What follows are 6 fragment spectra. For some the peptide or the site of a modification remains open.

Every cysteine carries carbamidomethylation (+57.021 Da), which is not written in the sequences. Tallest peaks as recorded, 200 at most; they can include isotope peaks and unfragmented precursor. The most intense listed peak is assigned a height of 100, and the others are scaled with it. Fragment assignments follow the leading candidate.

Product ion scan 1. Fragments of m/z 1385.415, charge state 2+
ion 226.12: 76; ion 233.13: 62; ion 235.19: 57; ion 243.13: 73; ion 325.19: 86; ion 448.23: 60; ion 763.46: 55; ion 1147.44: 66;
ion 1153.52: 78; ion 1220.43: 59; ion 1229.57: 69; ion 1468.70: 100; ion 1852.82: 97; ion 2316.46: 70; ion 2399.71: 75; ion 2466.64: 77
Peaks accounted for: none made
Putative peptide: unidentified

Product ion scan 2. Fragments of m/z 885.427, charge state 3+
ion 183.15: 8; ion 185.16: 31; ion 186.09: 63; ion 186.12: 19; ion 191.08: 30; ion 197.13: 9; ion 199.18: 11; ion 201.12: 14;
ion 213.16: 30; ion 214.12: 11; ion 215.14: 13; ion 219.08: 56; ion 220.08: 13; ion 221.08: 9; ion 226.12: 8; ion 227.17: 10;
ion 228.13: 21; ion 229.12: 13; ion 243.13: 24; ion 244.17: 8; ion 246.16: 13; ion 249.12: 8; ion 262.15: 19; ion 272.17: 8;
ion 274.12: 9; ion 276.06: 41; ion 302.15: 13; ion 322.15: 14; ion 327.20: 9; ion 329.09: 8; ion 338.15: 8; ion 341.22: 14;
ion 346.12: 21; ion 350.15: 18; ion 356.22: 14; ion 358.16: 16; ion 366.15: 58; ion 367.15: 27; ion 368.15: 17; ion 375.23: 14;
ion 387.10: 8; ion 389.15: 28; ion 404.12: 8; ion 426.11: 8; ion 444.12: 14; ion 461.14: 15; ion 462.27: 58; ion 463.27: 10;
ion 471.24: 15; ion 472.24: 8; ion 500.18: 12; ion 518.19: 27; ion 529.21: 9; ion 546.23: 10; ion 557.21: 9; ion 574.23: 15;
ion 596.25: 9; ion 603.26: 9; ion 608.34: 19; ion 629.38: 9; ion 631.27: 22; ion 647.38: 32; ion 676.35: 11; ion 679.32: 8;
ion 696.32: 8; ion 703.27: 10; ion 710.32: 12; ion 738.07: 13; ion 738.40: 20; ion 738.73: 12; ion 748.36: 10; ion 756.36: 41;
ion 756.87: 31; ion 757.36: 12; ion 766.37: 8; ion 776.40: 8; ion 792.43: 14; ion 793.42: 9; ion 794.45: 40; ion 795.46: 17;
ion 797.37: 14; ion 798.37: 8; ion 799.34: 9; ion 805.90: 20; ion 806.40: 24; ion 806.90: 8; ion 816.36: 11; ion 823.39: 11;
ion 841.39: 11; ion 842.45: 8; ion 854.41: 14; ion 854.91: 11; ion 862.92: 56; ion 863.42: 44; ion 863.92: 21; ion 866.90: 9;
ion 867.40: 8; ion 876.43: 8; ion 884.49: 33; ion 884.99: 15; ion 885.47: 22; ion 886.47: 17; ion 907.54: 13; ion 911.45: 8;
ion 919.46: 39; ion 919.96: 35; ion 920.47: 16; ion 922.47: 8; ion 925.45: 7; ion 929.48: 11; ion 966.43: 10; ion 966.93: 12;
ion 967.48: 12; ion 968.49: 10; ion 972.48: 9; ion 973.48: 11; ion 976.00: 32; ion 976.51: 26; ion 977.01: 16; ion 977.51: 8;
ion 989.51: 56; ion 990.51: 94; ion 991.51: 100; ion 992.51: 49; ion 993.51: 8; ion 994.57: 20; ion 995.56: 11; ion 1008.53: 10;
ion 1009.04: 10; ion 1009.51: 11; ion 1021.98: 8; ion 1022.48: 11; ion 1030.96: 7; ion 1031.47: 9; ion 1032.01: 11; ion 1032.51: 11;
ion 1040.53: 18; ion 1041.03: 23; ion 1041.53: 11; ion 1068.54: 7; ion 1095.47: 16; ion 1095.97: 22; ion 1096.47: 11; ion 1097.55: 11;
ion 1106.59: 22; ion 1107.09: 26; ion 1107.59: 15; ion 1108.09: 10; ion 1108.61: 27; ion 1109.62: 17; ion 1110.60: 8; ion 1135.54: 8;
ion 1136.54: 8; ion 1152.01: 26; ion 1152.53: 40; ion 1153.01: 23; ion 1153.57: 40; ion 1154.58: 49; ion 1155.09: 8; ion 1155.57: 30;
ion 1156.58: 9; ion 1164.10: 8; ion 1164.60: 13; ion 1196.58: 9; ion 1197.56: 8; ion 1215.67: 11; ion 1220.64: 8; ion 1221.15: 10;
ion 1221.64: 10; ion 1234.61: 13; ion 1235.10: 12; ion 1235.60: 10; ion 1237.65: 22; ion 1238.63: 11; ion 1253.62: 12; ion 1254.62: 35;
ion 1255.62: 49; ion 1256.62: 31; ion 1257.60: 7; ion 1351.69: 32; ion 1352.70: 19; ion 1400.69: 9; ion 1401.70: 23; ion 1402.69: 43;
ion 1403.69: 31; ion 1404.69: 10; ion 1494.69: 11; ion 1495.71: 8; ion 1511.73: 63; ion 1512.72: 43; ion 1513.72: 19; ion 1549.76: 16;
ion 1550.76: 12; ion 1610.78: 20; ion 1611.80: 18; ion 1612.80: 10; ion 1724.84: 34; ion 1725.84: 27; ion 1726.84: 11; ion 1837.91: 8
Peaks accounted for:
m/z 246.16: y2 +VK
m/z 461.14: y4 +KS
m/z 989.51: y8
m/z 756.87: y12++
m/z 806.40: y13++ +V
m/z 1724.84: y14 +L
m/z 862.92: y14++
m/z 1235.10: y21++
m/z 185.16: b2 +PS
m/z 272.17: b3 +S
m/z 629.38: b7
m/z 792.43: b8 +Y
m/z 929.48: b9 +H
m/z 1549.76: b14
m/z 922.47: y15-H2O++
m/z 911.45: b9-H2O
m/z 766.37: b14-H2O++
m/z 990.51: b18-H3PO4++
m/z 793.42: b8 isotope
m/z 1550.76: b14 isotope
m/z 1725.84: y14 isotope
Putative peptide: PSSVNGSYHLVT[+79.9663]VKDFHEDKSVK picked at isotope +1
Match confidence: 0.85
Also possible: PSSVNGSYHLVTVKDFHEDKS[+79.9663]VK picked at isotope +1 (prob. 0.05)
Explained intensity: 13%
Residues whose order the peaks leave open: P1-S2, V4-S7, T12-K14, F16-D19, K20-S21, V22-K23

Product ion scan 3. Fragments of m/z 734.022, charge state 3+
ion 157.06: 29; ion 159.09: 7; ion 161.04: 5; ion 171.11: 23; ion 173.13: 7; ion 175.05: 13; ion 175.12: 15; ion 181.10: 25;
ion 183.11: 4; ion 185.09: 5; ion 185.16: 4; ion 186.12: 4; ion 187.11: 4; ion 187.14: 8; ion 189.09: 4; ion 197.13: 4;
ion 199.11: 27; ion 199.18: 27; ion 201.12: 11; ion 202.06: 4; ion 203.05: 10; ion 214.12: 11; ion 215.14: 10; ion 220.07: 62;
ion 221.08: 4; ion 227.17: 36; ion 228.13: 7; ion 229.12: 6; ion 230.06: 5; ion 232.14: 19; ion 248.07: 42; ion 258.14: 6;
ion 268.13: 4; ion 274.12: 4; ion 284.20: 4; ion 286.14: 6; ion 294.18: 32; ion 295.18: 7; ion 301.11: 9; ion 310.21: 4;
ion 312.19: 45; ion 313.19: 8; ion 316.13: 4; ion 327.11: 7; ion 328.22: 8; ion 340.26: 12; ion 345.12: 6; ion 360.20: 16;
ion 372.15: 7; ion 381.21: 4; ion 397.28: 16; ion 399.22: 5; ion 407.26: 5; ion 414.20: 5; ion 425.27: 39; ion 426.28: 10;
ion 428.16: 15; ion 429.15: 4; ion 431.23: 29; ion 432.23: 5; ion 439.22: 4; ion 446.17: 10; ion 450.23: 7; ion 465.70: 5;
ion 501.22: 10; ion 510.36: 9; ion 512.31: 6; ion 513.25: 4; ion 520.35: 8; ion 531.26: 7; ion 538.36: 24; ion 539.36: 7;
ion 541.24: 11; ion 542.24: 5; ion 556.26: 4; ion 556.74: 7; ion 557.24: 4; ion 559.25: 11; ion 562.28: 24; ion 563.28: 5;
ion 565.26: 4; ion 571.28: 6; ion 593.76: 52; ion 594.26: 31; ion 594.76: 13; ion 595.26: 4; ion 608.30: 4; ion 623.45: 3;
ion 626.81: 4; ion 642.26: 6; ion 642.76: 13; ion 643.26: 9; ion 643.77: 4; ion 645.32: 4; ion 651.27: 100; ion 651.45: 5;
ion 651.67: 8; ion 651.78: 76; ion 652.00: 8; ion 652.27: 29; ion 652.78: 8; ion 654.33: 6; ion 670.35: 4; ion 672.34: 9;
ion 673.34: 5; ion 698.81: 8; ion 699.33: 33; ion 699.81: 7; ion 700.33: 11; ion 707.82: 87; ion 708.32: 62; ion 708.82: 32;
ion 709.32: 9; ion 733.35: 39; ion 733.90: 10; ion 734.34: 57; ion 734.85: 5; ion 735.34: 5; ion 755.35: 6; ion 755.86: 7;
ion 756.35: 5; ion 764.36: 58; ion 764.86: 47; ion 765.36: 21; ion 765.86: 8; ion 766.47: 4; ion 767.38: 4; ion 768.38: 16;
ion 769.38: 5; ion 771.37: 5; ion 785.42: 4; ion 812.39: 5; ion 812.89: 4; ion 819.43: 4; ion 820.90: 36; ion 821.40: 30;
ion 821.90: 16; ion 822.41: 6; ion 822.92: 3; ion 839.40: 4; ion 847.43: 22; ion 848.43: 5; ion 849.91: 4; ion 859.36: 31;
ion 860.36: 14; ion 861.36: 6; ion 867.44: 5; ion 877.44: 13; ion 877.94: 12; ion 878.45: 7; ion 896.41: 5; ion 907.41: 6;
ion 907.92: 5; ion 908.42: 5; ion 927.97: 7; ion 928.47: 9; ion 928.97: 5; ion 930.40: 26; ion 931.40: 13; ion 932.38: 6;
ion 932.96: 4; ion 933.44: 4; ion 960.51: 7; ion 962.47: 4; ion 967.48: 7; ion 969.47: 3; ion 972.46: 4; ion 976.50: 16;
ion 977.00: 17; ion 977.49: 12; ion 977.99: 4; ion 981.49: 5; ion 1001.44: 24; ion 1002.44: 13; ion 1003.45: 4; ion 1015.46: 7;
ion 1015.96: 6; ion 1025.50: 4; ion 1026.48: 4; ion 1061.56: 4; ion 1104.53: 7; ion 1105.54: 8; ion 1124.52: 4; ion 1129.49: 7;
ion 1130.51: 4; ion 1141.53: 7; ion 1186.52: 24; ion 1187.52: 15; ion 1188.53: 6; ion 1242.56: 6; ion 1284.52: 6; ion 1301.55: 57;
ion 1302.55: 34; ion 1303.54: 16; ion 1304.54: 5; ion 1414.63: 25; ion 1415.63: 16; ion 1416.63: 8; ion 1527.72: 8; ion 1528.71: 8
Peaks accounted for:
m/z 197.13: b2 +VP
m/z 425.27: b4 +NN
m/z 538.36: b5 +I
m/z 847.43: b8 +PPD
m/z 960.51: b9 +I
m/z 594.26: b11++ +VK
m/z 651.27: b12++ +L
m/z 708.32: b13++ +D
m/z 764.86: b14++ +L
m/z 1141.53: y9-H3PO4
m/z 294.18: b3-NH3
m/z 520.35: b5-H2O
m/z 426.28: b4 isotope
m/z 539.36: b5 isotope
Putative peptide: VPNNIPPDIVKLDLS[+79.9663]Y[+79.9663]NK picked at isotope +1
Match confidence: 0.55

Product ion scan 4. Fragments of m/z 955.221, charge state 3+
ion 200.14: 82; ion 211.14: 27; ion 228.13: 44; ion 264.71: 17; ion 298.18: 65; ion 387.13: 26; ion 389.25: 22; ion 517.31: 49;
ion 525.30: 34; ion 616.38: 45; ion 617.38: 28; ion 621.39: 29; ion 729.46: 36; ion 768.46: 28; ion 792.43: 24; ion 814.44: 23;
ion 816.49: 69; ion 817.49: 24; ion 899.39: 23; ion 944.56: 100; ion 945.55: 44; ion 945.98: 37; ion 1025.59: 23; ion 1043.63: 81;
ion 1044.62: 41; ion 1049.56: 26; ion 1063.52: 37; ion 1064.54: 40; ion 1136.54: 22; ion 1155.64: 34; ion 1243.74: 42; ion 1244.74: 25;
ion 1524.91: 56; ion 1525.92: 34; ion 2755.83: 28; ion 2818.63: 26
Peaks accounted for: none made
Putative peptide: no peptide assigned

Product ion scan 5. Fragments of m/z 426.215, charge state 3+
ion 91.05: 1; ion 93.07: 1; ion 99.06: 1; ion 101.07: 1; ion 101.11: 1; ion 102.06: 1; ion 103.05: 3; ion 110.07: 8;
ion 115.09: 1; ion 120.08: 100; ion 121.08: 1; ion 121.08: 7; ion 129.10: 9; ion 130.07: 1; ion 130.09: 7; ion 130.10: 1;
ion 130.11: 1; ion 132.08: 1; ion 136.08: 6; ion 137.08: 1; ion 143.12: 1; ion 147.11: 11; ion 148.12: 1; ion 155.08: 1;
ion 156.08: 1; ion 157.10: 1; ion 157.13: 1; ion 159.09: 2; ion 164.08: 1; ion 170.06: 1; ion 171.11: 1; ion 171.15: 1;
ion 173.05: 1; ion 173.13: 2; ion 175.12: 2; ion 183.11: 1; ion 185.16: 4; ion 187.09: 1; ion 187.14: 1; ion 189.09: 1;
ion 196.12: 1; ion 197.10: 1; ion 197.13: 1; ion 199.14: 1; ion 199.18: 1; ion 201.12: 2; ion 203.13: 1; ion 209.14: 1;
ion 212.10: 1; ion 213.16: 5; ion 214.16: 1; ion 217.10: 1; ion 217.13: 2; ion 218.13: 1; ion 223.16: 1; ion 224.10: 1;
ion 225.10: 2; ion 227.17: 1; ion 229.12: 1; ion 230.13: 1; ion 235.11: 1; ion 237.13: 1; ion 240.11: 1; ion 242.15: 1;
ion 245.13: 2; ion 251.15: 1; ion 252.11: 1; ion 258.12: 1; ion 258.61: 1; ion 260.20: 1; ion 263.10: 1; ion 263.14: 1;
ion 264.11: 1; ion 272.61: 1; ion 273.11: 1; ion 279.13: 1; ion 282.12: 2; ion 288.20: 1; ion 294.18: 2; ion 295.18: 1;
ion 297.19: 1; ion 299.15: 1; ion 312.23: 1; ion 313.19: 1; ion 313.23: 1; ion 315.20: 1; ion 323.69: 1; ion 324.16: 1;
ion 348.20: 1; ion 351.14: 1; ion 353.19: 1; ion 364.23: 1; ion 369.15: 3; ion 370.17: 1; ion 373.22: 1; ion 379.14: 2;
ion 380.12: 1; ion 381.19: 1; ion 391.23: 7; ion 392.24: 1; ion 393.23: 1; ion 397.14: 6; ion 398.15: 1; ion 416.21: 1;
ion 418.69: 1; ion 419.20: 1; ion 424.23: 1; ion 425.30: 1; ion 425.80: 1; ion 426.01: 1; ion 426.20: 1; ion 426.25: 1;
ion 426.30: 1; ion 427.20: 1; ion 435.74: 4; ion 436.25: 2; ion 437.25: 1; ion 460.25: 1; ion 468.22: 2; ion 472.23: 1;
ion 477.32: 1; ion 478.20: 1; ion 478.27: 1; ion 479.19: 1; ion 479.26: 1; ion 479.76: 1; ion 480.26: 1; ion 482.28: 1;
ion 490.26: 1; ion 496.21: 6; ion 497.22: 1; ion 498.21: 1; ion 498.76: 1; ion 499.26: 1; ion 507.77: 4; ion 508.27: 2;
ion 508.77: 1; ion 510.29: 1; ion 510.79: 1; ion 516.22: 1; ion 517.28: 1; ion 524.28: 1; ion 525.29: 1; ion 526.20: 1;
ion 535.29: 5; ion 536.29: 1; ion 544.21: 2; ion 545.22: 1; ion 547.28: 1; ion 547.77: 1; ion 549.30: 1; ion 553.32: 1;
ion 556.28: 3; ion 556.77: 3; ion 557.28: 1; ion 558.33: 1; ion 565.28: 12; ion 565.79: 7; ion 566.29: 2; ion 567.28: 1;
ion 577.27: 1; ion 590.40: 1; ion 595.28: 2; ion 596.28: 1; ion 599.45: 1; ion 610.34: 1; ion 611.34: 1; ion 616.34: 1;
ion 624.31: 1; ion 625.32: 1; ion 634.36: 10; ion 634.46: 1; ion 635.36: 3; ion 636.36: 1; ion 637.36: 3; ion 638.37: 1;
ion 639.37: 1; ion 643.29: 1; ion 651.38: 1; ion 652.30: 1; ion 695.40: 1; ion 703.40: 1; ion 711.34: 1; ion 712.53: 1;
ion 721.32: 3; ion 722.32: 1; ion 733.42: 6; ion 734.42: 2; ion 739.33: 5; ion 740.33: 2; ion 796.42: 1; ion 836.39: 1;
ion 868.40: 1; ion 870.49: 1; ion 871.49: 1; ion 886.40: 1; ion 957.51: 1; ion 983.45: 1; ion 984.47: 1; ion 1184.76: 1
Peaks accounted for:
m/z 147.11: y1 +K
m/z 595.28: y9++
m/z 379.14: b3 +SYQ
m/z 535.29: b4 +R
m/z 634.36: b5 +V
m/z 565.28: b9++
m/z 129.10: y1-H2O
m/z 556.77: b9-H2O++
m/z 110.07: H immonium
m/z 136.08: Y immonium
m/z 536.29: b4 isotope
Putative peptide: SYQRVHTEEK
Match confidence: 0.90
Explained intensity: 18%
Residues whose order the peaks leave open: Y2-Q3, H6-E9

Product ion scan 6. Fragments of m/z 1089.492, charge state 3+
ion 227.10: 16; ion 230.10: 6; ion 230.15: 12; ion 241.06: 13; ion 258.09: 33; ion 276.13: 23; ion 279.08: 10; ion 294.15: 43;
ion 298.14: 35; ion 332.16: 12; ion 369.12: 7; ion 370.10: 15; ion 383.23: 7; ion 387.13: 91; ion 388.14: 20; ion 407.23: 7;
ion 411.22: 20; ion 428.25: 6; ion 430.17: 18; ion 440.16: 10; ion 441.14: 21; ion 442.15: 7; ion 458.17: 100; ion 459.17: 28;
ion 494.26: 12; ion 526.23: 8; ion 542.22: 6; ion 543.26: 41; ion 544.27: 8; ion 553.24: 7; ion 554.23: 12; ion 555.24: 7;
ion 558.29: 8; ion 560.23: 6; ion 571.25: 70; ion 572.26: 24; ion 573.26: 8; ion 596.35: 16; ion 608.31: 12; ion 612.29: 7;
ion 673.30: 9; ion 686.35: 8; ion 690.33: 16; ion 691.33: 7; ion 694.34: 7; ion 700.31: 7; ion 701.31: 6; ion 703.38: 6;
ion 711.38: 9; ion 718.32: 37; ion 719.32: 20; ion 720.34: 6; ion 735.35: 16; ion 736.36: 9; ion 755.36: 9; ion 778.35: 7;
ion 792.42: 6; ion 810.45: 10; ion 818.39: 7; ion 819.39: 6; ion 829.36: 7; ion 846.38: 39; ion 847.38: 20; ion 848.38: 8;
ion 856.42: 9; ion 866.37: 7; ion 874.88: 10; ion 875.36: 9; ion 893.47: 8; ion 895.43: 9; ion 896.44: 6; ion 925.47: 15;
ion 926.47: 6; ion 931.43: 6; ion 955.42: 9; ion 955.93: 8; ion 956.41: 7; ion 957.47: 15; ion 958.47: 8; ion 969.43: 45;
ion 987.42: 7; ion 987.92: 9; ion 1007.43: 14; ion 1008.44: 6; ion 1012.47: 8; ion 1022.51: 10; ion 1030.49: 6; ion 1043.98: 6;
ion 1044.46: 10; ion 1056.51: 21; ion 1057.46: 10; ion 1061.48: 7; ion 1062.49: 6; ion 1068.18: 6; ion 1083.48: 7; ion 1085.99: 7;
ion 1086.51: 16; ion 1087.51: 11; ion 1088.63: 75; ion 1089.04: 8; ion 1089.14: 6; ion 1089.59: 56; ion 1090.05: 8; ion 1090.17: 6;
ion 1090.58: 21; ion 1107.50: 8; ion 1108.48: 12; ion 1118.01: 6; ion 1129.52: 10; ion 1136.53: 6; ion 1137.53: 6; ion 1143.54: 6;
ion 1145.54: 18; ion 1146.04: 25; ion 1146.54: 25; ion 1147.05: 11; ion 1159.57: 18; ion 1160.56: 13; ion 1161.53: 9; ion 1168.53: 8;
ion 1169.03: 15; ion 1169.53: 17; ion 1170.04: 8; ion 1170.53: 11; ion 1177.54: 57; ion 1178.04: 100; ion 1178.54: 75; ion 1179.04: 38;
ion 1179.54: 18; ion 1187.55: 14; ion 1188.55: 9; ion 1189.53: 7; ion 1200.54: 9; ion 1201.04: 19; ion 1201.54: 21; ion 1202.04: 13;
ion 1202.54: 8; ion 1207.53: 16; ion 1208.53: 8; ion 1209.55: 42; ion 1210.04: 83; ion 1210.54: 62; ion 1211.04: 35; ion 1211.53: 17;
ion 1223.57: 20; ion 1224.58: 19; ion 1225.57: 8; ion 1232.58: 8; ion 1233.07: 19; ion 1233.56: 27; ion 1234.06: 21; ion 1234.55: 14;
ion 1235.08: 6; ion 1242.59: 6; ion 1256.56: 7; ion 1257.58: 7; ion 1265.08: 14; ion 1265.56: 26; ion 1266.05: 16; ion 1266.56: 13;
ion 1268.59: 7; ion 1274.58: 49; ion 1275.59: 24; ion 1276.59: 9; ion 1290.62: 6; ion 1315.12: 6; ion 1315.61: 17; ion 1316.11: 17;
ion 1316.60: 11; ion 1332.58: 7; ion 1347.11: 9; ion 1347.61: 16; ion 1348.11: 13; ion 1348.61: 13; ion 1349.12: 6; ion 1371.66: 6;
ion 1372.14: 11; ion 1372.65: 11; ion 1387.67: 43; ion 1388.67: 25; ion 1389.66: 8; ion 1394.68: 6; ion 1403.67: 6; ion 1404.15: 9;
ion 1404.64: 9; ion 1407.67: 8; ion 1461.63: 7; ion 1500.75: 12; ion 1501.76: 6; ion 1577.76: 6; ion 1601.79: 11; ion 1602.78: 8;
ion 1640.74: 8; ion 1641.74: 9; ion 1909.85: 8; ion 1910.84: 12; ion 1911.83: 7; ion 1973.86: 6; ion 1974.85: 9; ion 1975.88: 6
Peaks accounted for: none made
Putative peptide: no peptide assigned

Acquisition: The biological material was derived from Homo sapiens. Note that the instrument was Q Exactive. Low-resolution MS/MS; allow 0.5 m/z on fragment masses.